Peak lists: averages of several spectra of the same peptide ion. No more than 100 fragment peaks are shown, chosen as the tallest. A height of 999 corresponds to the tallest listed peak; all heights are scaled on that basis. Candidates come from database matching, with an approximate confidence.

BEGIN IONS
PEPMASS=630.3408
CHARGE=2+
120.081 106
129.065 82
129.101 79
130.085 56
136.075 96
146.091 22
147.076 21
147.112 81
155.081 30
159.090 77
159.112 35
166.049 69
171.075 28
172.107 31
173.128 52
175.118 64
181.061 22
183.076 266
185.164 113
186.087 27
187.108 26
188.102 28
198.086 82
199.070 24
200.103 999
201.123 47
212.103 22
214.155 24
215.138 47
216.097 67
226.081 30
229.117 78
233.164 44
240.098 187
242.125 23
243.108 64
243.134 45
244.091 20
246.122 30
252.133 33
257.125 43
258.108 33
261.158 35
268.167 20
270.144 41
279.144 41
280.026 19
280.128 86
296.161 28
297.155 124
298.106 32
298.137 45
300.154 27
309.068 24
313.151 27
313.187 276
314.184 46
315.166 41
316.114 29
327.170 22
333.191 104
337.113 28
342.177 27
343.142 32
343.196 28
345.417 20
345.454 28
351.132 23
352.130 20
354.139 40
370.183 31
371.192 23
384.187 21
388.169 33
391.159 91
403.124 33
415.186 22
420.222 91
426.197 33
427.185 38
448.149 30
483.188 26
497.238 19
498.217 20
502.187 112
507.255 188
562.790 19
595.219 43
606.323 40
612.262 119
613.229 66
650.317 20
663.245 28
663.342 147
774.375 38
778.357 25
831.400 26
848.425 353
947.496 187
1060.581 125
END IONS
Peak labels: {"147.112": "y(1)", "333.191": "y(2)", "420.222": "y(3)", "507.255": "y(4)", "606.323": "y(5)", "663.342": "y(6)", "848.425": "y(8)", "947.496": "y(9)", "1060.581": "y(10)", "200.103": "b(2)", "313.187": "b(3)", "129.101": "y(1)-H2O", "130.085": "y(1)-NH3", "774.375": "y(7)-NH3", "831.400": "y(8)-NH3", "183.076": "b(2)-NH3", "296.161": "b(3)-NH3", "172.107": "a(2)", "159.112": "internal VS-CO", "186.087": "internal GQ", "187.108": "internal VS", "243.108": "internal GQG", "342.177": "internal VGQG", "159.090": "immonium W"}
Peptide matches:
  AQLVGQGVSSWK: 99%
Mods: none; Calculated mass: 1258.6670 Da; Explained intensity: 50%; Cleavages seen: 9 of 11; From protein: Ubiquitin domain-containing protein TINCR (TINCR, A0A2R8Y7D0); Taxon: Homo sapiens

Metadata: The sample analysed here came from Homo sapiens. Fragmentation = HCD.